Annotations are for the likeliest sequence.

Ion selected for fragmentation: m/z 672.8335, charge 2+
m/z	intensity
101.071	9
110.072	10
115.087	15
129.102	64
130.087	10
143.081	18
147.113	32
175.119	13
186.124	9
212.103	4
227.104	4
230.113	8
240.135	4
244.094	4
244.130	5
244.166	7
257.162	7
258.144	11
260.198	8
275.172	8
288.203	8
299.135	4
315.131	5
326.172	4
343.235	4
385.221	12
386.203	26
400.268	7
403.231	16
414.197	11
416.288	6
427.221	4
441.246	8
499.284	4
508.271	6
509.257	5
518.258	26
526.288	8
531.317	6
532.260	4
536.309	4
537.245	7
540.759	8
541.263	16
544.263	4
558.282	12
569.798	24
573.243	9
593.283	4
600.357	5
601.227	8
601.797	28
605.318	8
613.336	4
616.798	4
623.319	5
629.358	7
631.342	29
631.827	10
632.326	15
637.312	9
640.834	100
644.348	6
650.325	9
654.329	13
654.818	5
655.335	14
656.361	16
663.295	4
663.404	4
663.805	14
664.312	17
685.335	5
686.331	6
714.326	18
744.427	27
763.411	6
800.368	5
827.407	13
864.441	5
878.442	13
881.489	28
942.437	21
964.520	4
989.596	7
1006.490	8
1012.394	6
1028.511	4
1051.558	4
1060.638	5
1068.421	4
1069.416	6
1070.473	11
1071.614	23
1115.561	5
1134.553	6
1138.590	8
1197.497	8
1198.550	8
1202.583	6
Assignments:
101.071,imm Q
110.072,imm H
115.087,a2
129.102,y1-H2O
130.087,y1-NH3
143.081,b2
147.113,y1
212.103,b3-H2O
230.113,b3
244.094,internal-DQ
257.162,y2-H2O
258.144,y2-NH3
275.172,y2
299.135,b4-H2O
385.221,y3-H2O
386.203,y3-NH3
403.231,y3
441.246,y7 2+
518.258,y4
537.245,b6-CH4SO
558.282,y9 2+
569.798,y10-CH4SO 2+
593.283,y10-NH3 2+
601.797,y10 2+
605.318,y11-CH4SO 2+
613.336,y5-H2O
631.342,y5
637.312,y11 2+
640.834,parent-CH4SO 2+
650.325,b7-CH4SO
664.312,parent-NH3 2+
686.331,a7
714.326,b7
744.427,y6
763.411,b8-CH4SO
827.407,b8
878.442,b9-CH4SO
881.489,y7
942.437,b9
964.520,y8-CH4SO
1006.490,b10-CH4SO
1028.511,y8
1051.558,y9-CH4SO
1115.561,y9
1134.553,b11-CH4SO
1138.590,y10-CH4SO
1198.550,b11
1202.583,y10
Rank 1: AASSM[Oxidation]HLLDQQK
Estimated probability: 99%
PTMs: oxidation on M5
Monoisotopic mass: 1343.6503 Da
Share of listed intensity explained: 65%
Bonds covered: 11 of 11
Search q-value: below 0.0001
Observed mass: 1343.652 Da
Order not shown by the fragments: none

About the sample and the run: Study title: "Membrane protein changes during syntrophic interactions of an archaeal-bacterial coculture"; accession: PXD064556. Organisms in this study: Nitratidesulfovibrio vulgaris str. Hildenborough and Methanococcus maripaludis S2. Sample conditions: treatment: monoculture; material: whole cells; medium: CCMA medium, anaerobic, 37 °C; time: stationary phase. The proteins were cleaved with trypsin. Fragmentation by HCD; spectra measured on Orbitrap Exploris 480.